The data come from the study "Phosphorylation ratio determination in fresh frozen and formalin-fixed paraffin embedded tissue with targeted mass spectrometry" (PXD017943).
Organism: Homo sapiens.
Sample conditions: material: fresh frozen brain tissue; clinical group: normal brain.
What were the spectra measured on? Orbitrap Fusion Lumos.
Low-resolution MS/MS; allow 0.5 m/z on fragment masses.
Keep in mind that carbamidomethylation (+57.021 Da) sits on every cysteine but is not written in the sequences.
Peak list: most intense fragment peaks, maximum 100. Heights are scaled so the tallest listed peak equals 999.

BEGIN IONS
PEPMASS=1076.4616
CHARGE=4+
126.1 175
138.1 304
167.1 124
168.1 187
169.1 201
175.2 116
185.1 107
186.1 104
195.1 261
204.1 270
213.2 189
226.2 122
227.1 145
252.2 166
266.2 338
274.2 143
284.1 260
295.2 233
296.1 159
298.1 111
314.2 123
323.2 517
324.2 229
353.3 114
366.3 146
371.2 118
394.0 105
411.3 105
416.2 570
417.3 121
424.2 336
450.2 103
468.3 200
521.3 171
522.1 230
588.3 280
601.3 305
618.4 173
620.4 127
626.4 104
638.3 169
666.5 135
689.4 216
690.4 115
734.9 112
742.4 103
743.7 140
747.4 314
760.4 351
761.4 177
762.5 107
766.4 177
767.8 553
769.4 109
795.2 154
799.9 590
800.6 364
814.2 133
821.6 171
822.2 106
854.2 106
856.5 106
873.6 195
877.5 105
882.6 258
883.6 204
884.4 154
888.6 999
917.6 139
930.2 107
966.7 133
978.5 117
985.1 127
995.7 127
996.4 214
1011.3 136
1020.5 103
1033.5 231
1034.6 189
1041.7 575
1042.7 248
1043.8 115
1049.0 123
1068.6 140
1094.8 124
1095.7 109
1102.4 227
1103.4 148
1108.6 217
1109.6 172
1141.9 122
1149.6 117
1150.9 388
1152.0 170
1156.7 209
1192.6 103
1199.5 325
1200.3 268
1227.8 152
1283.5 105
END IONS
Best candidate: no peptide assigned
Observed mass: 4301.817 Da